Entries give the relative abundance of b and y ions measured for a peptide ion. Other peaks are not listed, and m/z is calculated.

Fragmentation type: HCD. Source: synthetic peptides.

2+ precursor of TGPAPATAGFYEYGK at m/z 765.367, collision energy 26
147.113 / 2 "y1"
159.076 / 2 "b2"
204.134 / 5 "y2"
256.129 / 44 "b3"
327.166 / 39 "b4"
367.198 / 7 "y3"
424.219 / 3 "b5"
495.256 / 4 "b6"
496.240 / 4 "y4"
596.304 / 2 "b7"
602.288 / 49 "y11^2"
637.806 / 3 "y12^2"
659.304 / 4 "y5"
667.341 / 2 "b8"
686.333 / 25 "y13^2"
714.843 / 5 "y14^2"
806.372 / 2 "y6"
863.393 / 13 "y7"
934.430 / 9 "y8"
1035.478 / 14 "y9"
1106.515 / 7 "y10"
1163.537 / 1 "b12"
1203.568 / 100 "y11"
1274.605 / 6 "y12"
1371.658 / 1 "y13"

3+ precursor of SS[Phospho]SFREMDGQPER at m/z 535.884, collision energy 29
175.119 / 17 "y1"
201.111 / 14 "y3^2"
304.162 / 4 "y2"
351.164 / 4 "y6^2"
401.214 / 100 "y3"
481.206 / 9 "y8^2"
529.273 / 7 "y4"
559.256 / 6 "y9^2"
586.294 / 28 "y5"
632.791 / 16 "y10^2"
676.307 / 30 "y11^2"
701.321 / 17 "y6"

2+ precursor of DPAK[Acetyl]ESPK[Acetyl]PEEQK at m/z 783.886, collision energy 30
147.113 / 6 "y1"
213.087 / 16 "b2"
275.171 / 8 "y2"
284.124 / 20 "b3"
404.214 / 7 "y3"
449.237 / 2 "y7^2"
454.230 / 43 "b4"
492.753 / 2 "y8^2"
533.257 / 3 "y4"
583.272 / 30 "b5"
630.309 / 100 "y5"
642.328 / 4 "y10^2"
670.304 / 21 "b6"
726.372 / 10 "y12^2"
767.357 / 1 "b7"
800.415 / 6 "y6"
897.468 / 52 "y7"
937.463 / 14 "b8"
984.500 / 57 "y8"
1113.542 / 43 "y9"
1283.648 / 13 "y10"
1354.685 / 5 "y11"

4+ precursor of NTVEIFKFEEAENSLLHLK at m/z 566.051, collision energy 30
147.113 / 30 "y1"
216.098 / 65 "b2"
260.197 / 31 "y2"
312.216 / 6 "y5^2"
315.166 / 18 "b3"
342.198 / 5 "y9^3"
355.732 / 15 "y6^2"
397.256 / 45 "y3"
412.753 / 26 "y7^2"
477.274 / 6 "y8^2"
510.340 / 100 "y4"
512.793 / 12 "y9^2"
557.293 / 32 "b5"
568.970 / 25 "y14^3"
577.314 / 7 "y10^2"
606.665 / 18 "y15^3"
623.424 / 51 "y5"
641.836 / 7 "y11^2"
649.679 / 22 "y16^3"
682.702 / 22 "y17^3"
705.697 / 4 "b18^3"
710.456 / 60 "y6"
715.370 / 22 "y12^2"
779.417 / 29 "y13^2"
824.499 / 68 "y7"
852.951 / 41 "y14^2"
909.493 / 36 "y15^2"
953.541 / 21 "y8"
974.015 / 34 "y16^2"
979.525 / 7 "b8"
1024.579 / 12 "y9"

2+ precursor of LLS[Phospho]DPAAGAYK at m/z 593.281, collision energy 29
147.113 / 17 "y1"
227.175 / 40 "b2"
310.176 / 8 "y2"
339.184 / 10 "y7^2"
381.213 / 4 "y3"
394.174 / 6 "b3"
438.235 / 16 "y4"
509.201 / 4 "b4"
509.272 / 10 "y5"
536.739 / 4 "y10^2"
580.309 / 10 "y6"
677.362 / 100 "y7"
792.389 / 16 "y8"
876.386 / 6 "b9"
959.387 / 48 "y9"

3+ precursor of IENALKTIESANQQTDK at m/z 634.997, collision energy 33
147.113 / 22 "y1"
243.134 / 100 "b2"
262.140 / 15 "y2"
363.187 / 27 "y3"
367.177 / 3 "y6^2"
491.246 / 22 "y4"
550.303 / 2 "b10^2"
619.305 / 16 "y5"
669.393 / 5 "b6"
681.847 / 3 "y12^2"
733.348 / 40 "y6"
738.389 / 4 "y13^2"
770.441 / 14 "b7"
804.385 / 30 "y7"
830.929 / 3 "y15^2"
891.417 / 67 "y8"
1020.459 / 62 "y9"
1133.543 / 24 "y10"
1234.591 / 36 "y11"

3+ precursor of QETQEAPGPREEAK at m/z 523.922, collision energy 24
218.150 / 29 "y2"
258.108 / 24 "b2"
359.156 / 10 "b3"
442.235 / 57 "y8^2"
477.754 / 95 "y9^2"
542.275 / 100 "y10^2"
606.304 / 43 "y11^2"
656.828 / 95 "y12^2"
721.350 / 14 "y13^2"

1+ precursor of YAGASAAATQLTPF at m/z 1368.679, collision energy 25
263.139 / 10 "y2"
363.166 / 3 "b4"
364.187 / 5 "y3"
521.235 / 9 "b6"
592.273 / 31 "b7"
605.329 / 4 "y5"
663.310 / 34 "b8"
706.377 / 7 "y6"
764.357 / 27 "b9"
892.416 / 49 "b10"
1005.500 / 80 "b11"
1106.548 / 100 "b12"
1203.600 / 3 "b13"

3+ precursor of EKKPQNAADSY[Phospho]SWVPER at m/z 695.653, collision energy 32
175.119 / 11 "y1"
201.111 / 3 "y3^2"
250.645 / 1 "y4^2"
304.162 / 2 "y2"
386.240 / 2 "b3"
401.214 / 100 "y3"
491.751 / 4 "b9^2"
500.283 / 35 "y4"
552.232 / 3 "y8^2"
611.351 / 2 "b5"
656.782 / 2 "b11^2"
686.362 / 26 "y5"
700.298 / 2 "b12^2"
773.394 / 38 "y6"
793.338 / 4 "b13^2"
796.431 / 3 "b7"
842.872 / 3 "b14^2"
867.468 / 3 "b8"
914.407 / 5 "y15^2"
982.495 / 5 "b9"
1016.424 / 12 "y7"
1069.527 / 2 "b10"
1103.456 / 16 "y8"
1218.483 / 12 "y9"
1289.520 / 6 "y10"

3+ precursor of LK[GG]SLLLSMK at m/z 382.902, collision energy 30
147.113 / 65 "y1"
278.153 / 41 "y2"
356.229 / 23 "b2"
365.185 / 100 "y3"
443.261 / 26 "b3"
478.269 / 79 "y4"
556.345 / 37 "b4"
591.353 / 34 "y5"
669.429 / 13 "b5"
791.470 / 13 "y7"

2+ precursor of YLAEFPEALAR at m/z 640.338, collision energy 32
175.119 / 8 "y1"
246.156 / 4 "y2"
277.155 / 65 "b2"
328.690 / 12 "y6^2"
348.192 / 18 "b3"
359.240 / 3 "y3"
402.224 / 8 "y7^2"
430.277 / 13 "y4"
477.234 / 8 "b4"
559.320 / 5 "y5"
656.373 / 100 "y6"
803.441 / 51 "y7"
932.484 / 32 "y8"
1003.521 / 93 "y9"
1116.605 / 6 "y10"

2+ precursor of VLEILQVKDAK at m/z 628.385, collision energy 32
147.113 / 20 "y1"
213.160 / 100 "b2"
218.150 / 61 "y2"
333.177 / 20 "y3"
342.202 / 76 "b3"
401.245 / 5 "y7^2"
455.286 / 22 "b4"
457.787 / 10 "y8^2"
461.272 / 27 "y4"
522.308 / 22 "y9^2"
560.340 / 27 "y5"
568.370 / 5 "b5"
578.850 / 31 "y10^2"
688.399 / 37 "y6"
696.429 / 7 "b6"
795.497 / 3 "b7"
801.483 / 78 "y7"
914.567 / 49 "y8"
1038.619 / 17 "b9"
1043.609 / 69 "y9"
1109.656 / 3 "b10"
1156.694 / 8 "y10"